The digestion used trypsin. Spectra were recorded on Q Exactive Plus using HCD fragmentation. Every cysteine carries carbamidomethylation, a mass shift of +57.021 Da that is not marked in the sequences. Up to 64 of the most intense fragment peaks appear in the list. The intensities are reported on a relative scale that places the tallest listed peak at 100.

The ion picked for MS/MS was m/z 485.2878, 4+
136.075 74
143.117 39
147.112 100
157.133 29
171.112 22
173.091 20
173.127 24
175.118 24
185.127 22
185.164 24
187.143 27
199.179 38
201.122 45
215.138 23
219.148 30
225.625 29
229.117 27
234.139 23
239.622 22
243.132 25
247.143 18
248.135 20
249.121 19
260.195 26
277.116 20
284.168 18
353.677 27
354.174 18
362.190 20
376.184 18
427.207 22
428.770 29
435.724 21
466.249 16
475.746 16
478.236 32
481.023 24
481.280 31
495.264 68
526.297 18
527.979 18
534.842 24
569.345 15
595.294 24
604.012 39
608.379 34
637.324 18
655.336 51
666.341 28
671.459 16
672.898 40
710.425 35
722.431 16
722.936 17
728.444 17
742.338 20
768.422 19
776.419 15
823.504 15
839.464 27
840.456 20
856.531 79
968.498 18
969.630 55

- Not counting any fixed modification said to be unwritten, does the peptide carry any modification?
  No.

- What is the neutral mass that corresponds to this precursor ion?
  1937.122 Da, obtained as 4 × (m/z − 1.00728).

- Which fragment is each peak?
  147.112 (y1), 239.622 (b5-NH3 2+), 248.135 (b5 2+), 260.195 (y2), 353.677 (b7-NH3 2+), 362.190 (b7 2+), 376.184 (internal-VEF), 427.207 (b8-NH3 2+), 428.770 (y8 2+), 435.724 (b8 2+), 478.236 (b5-NH3), 481.023 (precursor-NH3 4+), 495.264 (b5), 534.842 (y10 2+), 604.012 (y17 3+), 608.379 (y11 2+), 671.459 (y6), 672.898 (y12 2+), 722.431 (y13 2+), 722.936 (y13 2+ isotope), 856.531 (y8)

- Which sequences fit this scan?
  #1 KAGTHVEFVLGQIRAALK 99%

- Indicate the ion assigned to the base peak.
  It is y1 at m/z 147.112: the last residue (K), charge 1+.

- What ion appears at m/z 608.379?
  Identity of m/z 608.379: y11 2+ - the last 11 residues (FVLGQIRAALK), charge 2+.

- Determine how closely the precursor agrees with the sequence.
  Calc. m/z 485.2875, error +0.5 ppm.

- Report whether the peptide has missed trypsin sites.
  After K1 and R14; 2 in total.